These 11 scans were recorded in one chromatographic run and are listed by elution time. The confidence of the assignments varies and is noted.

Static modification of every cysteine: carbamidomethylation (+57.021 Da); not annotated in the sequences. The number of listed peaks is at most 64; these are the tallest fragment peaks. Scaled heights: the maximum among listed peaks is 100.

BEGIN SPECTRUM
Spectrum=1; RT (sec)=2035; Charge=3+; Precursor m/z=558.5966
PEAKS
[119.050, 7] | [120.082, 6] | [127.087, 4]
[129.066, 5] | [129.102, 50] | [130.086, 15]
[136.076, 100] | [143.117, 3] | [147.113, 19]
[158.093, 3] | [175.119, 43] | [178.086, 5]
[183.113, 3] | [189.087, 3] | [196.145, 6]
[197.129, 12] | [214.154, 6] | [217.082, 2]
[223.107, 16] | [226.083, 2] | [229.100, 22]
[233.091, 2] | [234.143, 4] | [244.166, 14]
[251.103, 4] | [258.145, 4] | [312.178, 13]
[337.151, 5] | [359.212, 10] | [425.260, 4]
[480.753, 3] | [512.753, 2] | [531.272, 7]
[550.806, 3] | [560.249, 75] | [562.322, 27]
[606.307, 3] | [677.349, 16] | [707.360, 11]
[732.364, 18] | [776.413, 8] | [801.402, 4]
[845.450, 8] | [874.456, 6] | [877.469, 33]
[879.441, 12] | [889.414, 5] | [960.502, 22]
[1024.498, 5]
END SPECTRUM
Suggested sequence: YSENGVM[Oxidation]TVDHLHR, 99%
Formula: C70H108N22O24S | Bonds covered: 9 of 13 | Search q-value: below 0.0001
Peak identities:
Imm-Y	136.076
y_1	175.119
y_7	877.469
y_4	562.322
y_8-CH4SO	960.502
a_2	223.107
y_5	677.349
y_2	312.178
y_6	776.413
y_8	1024.498
y_3	425.260
b_2	251.103
int. SE-CO	189.087
y_8-CH4SO^2	480.753
y_1-NH3	158.093
b_2-H2O	233.091
int. SE	217.082
y_8^2	512.753

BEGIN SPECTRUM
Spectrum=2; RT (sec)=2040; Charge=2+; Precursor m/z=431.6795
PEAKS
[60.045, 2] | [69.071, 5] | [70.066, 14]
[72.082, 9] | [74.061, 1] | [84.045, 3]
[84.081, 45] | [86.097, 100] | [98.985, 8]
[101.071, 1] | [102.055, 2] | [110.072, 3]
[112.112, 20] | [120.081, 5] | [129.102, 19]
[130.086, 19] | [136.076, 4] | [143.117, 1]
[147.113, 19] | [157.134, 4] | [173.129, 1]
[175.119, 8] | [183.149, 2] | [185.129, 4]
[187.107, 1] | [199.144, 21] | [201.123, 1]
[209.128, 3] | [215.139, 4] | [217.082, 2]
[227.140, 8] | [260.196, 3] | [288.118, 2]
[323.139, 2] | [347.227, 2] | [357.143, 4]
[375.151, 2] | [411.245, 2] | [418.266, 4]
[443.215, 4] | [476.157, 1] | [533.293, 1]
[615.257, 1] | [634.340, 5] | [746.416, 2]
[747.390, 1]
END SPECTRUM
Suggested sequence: unassigned

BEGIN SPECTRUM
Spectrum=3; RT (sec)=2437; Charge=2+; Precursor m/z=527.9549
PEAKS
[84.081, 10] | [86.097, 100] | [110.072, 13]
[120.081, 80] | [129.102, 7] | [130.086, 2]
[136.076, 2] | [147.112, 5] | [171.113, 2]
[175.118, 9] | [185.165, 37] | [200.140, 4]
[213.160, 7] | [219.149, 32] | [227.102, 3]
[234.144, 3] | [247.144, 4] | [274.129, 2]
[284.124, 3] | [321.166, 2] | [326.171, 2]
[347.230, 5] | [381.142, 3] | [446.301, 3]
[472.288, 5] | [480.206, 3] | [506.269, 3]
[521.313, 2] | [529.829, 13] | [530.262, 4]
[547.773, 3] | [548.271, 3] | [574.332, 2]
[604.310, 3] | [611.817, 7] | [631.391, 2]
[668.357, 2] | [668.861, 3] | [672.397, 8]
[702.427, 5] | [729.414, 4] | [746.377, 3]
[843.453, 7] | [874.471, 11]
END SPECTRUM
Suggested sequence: no reliable match
Part of the spectrum fits: IVNGPEVLSK (2+, m/z 528.31): y_1 147.112, b_2 213.160, y_2 234.144, y_3 347.230, y_4 446.301, y_6 672.397, y_7 729.414, y_8 843.453

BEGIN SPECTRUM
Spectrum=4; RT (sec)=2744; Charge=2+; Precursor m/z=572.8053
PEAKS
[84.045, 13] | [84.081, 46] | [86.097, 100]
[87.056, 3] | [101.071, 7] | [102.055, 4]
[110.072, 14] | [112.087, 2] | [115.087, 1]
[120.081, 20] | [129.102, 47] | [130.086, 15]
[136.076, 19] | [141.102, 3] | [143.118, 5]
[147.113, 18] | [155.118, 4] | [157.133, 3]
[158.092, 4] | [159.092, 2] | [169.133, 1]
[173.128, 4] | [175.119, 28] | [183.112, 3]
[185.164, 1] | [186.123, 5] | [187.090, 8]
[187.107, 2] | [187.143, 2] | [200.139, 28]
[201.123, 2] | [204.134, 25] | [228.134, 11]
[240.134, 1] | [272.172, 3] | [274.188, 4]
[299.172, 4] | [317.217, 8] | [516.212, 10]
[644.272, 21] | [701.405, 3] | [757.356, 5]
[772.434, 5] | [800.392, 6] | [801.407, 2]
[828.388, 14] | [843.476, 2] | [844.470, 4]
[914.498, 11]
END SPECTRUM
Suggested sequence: unassigned

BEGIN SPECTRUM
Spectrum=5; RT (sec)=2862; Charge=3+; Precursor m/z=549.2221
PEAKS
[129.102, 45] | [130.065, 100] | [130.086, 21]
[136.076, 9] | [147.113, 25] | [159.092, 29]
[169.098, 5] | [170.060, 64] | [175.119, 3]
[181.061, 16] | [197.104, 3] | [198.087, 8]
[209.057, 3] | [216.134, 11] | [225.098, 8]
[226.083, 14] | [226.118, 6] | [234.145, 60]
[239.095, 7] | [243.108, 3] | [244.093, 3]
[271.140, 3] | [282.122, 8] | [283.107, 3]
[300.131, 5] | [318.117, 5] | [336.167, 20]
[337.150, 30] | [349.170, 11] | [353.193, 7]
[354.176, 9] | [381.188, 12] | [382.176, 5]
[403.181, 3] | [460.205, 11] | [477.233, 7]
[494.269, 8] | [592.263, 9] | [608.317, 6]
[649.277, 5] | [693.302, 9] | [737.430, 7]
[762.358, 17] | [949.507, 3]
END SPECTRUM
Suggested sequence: no confident match

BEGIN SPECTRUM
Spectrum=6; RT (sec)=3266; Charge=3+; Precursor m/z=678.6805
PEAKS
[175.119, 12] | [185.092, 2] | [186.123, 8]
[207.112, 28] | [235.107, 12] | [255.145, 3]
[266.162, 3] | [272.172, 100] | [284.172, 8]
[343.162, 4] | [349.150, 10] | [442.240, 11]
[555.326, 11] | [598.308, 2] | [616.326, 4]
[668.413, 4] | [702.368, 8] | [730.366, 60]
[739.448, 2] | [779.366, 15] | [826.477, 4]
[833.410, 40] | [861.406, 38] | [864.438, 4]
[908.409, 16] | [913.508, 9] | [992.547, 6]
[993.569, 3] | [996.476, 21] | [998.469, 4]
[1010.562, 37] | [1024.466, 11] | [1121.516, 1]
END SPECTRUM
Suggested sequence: RLGMGTNMYPSSALLGTHK, 99%
Formula: C87H144N26O26S2 | Bonds covered: 11 of 18 | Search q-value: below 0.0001
Peak identities:
b_7	730.366
a_8	833.410
b_8	861.406
y_10	1010.562
a_9	996.476
y_5	555.326
b_9	1024.466
y_4	442.240
y_9	913.508
a_7	702.368
y_2	284.172
y_10-H2O	992.547
int. PSSA	343.162
y_8	826.477
y_6	668.413
b_6	616.326
y_2-H2O	266.162
b_6-H2O	598.308
y_7	739.448
int. PS	185.092
b_10	1121.516

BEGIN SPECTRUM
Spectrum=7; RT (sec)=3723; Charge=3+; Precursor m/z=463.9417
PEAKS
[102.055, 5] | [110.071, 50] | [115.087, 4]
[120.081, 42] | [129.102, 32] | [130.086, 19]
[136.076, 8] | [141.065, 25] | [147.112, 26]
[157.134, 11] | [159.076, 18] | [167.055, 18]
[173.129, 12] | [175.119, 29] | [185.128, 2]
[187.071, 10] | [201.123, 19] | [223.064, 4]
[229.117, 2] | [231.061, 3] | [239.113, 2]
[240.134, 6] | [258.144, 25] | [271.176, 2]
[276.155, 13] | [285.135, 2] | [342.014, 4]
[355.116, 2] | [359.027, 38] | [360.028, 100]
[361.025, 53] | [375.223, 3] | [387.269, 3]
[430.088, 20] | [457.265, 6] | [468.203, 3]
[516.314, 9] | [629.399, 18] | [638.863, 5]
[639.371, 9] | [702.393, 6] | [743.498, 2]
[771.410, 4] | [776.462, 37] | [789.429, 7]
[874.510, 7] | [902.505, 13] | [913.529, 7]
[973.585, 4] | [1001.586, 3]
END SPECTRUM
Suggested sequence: LSTRPFLSLVEK, 95%
Formula: C64H108N16O18 | Bonds covered: 7 of 11 | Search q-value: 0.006
Peak identities:
Imm-F	120.081
y_1-H2O	129.102
y_1	147.112
y_2-H2O	258.144
y_1-NH3	130.086
b_2	201.123
b_8	902.505
y_2	276.155
a_2	173.129
a_8	874.510
b_6	702.393
Imm-E	102.055
y_11^2	638.863
y_3	375.223

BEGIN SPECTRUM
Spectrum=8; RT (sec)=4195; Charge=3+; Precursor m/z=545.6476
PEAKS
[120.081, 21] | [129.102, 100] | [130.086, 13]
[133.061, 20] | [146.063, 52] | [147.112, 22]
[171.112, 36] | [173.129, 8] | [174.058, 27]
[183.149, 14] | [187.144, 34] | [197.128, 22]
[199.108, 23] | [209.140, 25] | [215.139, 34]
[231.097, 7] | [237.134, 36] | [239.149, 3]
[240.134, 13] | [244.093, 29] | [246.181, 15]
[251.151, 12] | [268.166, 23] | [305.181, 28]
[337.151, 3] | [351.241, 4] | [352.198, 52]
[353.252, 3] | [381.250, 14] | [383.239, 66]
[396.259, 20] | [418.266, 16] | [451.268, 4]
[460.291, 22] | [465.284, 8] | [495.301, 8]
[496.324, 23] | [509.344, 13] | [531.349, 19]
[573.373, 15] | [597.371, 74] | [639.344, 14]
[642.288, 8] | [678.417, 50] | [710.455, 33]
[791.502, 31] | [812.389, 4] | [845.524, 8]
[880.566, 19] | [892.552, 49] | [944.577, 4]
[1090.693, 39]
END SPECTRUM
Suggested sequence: [Acetyl]-MDQKPLGLLTIHVK, 99%
Formula: C74H127N19O20S | Bonds covered: 11 of 13 | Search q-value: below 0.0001 | Protein's organism: Arabidopsis thaliana
Peak identities:
y_1-H2O	129.102
y_5	597.371
y_3	383.239
int. TIH	352.198
a_1	146.063
y_10	1090.693
y_6	710.455
b_1	174.058
int. PLG	268.166
y_4	496.324
y_1	147.112
int. KPLG	396.259
y_8	880.566
y_2	246.181
int. PLGL	381.250
y_1-NH3	130.086
b_5	642.288
int. LTIH	465.284
int. TIHV	451.268
b_7	812.389

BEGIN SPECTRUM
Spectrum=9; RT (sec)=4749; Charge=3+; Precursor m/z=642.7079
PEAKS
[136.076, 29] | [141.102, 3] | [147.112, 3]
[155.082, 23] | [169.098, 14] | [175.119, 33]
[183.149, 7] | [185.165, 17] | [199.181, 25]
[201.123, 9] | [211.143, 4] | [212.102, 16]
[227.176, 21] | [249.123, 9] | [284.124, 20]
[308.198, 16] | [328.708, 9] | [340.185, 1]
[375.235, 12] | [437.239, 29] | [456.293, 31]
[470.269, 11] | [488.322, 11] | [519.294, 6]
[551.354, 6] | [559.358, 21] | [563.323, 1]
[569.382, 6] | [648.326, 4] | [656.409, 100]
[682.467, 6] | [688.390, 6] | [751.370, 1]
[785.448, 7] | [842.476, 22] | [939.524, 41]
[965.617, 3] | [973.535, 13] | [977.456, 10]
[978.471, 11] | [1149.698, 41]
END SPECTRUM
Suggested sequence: ILLPNPPIEPGEPAISIR, 99%
Formula: C89H148N22O25 | Bonds covered: 10 of 17 | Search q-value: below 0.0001
Peak identities:
y_6	656.409
y_9	939.524
y_1	175.119
int. PPIE	437.239
a_2	199.181
int. PG	155.082
y_8	842.476
y_5	559.358
b_2	227.176
int. EPG	284.124
int. PPI	308.198
int. PN	212.102
int. PA	169.098
y_3	375.235
y_4	488.322
y_9^2	470.269
int. IS	201.123
y_6^2	328.708
y_7	785.448
int. LP-CO	183.149
y_13^2	688.390
b_5	551.354
int. PNPPI	519.294
int. LP	211.143
int. PA-CO	141.102
int. PIE	340.185

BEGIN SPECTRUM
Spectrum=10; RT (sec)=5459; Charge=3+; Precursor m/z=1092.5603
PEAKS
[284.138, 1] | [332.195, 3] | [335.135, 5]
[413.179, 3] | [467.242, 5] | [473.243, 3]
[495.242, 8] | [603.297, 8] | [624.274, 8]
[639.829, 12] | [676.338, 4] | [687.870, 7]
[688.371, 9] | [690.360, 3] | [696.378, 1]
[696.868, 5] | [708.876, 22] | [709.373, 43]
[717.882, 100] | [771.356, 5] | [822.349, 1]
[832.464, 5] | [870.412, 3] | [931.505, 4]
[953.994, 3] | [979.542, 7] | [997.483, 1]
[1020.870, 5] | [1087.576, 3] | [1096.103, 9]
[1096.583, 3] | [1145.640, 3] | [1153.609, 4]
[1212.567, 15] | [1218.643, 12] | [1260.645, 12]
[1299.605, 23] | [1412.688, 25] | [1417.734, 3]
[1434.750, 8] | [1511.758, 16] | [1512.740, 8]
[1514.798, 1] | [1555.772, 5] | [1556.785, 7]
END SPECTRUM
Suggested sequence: no peptide assigned

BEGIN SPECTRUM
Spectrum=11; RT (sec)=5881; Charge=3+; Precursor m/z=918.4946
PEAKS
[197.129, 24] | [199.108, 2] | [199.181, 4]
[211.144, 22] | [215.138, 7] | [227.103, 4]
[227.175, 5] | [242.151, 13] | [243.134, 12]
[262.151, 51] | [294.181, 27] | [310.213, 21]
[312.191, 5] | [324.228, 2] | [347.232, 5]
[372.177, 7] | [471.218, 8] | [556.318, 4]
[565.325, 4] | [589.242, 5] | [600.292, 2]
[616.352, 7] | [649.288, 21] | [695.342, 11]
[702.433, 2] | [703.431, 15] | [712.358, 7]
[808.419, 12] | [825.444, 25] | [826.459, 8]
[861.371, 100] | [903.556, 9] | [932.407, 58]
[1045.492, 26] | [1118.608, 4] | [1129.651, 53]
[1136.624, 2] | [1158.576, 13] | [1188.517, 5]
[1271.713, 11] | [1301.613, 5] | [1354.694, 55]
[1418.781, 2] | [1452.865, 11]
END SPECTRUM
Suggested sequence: LEELDLSCNNLPILPESIGSLVSLK, 90%
Formula: C121H205N29O41S | Bonds covered: 9 of 24 | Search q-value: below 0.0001
Peak identities:
y_11	1129.651
y_7	703.431
b_2	243.134
y_14	1452.865
y_9	903.556
a_2	215.138
b_3	372.177
b_11	1301.613
y_3	347.232
b_10	1188.517
y_11^2	565.325
y_11-H2O^2	556.318
int. LPI	324.228
b_5	600.292

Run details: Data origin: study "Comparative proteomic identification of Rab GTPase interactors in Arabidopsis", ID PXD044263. Sampled organism(s): Arabidopsis thaliana. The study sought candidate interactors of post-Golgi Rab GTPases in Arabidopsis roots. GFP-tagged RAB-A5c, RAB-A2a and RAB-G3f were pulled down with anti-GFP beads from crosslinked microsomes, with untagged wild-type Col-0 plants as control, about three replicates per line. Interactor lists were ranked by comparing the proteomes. The sample: strain: Col-0; material: roots; treatment: naphthyl acetic acid; dose: 5 µM; time: 3 days after treatment (17 days growth); medium: 0.3x Murashige and Skoog, 1% sucrose, liquid; extract: anti-GFP co-immunoprecipitation of crosslinked microsomes. Enzymatic digestion was performed using trypsin. Measured on Q Exactive.